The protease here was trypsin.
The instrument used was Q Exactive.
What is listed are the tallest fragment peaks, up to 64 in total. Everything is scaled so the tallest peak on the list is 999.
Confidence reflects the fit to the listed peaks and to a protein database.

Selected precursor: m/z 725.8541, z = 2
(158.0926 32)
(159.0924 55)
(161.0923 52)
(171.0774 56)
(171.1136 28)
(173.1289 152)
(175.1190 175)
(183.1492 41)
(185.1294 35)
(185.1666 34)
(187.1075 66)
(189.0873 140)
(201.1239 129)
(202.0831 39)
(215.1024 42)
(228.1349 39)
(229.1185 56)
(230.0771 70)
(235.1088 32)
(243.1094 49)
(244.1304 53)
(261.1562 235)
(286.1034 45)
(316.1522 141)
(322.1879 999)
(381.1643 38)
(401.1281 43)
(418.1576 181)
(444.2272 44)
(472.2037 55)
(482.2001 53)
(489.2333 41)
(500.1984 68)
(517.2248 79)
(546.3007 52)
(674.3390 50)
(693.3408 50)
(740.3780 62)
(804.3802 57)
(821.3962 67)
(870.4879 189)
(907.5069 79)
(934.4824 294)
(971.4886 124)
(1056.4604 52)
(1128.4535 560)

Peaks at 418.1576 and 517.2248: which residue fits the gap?
Measured gap 99.0672 versus residue mass 99.0684: a match to valine (V).

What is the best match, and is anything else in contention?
{"STDNVLQM[+15.9949]WVNK": "confident"}

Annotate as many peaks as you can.
159.0924	imm W
161.0923	a2+
171.0774	b2-H2O+
189.0873	b2+
244.1304	y2-NH3+
261.1562	y2+
286.1034	b3-H2O+
401.1281	b4-NH3+
418.1576	b4+
489.2333	a5+
500.1984	b5-NH3+
517.2248	b5+
546.3007	y4+
693.3408	y5+
821.3962	y6+
870.4879	y7-CH4SO+
934.4824	y7+

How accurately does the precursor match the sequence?
Calculation gives m/z 725.8534, hence an error of +1.0 ppm.